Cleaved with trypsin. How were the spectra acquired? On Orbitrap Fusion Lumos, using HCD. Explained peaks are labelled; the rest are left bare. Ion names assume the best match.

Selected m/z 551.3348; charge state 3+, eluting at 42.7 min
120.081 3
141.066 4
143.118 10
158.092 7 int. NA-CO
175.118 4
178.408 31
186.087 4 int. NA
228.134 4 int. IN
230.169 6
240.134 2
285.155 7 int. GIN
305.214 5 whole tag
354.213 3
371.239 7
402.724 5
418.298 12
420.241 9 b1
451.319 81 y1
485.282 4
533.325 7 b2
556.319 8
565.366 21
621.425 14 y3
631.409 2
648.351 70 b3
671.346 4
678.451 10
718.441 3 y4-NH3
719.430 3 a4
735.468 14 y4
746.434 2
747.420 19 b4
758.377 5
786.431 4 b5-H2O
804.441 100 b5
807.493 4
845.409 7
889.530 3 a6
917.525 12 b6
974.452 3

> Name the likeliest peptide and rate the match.
[TMTpro]-DLDVGINAVK[TMTpro]
ID confidence: 0.99
Close rivals: none close
Apparently also in the isolation window: [TMTpro]-LFLESSDANPVR [z=3] - 175.118 -> y1, 371.239 -> y3, 485.282 -> y4, 556.319 -> y5, 565.366 -> b2, 671.346 -> y6, 678.451 -> b3, 758.377 -> y7, 807.493 -> b4, 845.409 -> y8, 974.452 -> y9